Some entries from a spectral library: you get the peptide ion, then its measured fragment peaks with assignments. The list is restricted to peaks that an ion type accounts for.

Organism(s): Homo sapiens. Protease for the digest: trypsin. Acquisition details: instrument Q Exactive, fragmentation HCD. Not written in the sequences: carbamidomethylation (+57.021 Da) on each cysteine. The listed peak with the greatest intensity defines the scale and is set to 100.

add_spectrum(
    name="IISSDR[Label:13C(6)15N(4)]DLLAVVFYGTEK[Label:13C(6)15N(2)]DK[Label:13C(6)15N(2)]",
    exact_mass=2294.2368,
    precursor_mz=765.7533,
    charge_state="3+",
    ions=[
    (102.0549,23,"Imm-E"),
    (120.0807,93,"Imm-F"),
    (136.0752,100,"Imm-Y"),
    (137.1160,59,"y1-H2O"),
    (155.1263,20,"y1"),
    (185.1271,16,"int(LA)"),
    (199.1799,75,"a2"),
    (227.1738,23,"b2"),
    (270.1526,18,"y2"),
    (406.2610,23,"y3"),
    (535.3016,17,"y4"),
    (547.8050,20,"b10^2+"),
    (636.3494,15,"y5"),
    (693.3715,69,"y6"),
    (797.4044,24,"b7"),
    (856.4343,77,"y7"),
    (910.4839,42,"b8"),
    (1003.5018,81,"y8"),
    (1023.5638,29,"b9"),
    (1035.0372,36,"y18^2+"),
    (1084.5685,12,"y9-H2O"),
    (1094.6019,90,"b10"),
    (1102.5736,49,"y9"),
    (1165.6781,22,"a11"),
    (1193.6704,66,"b11"),
    (1292.7338,22,"b12")
]
)
Estimated confidence: 0.99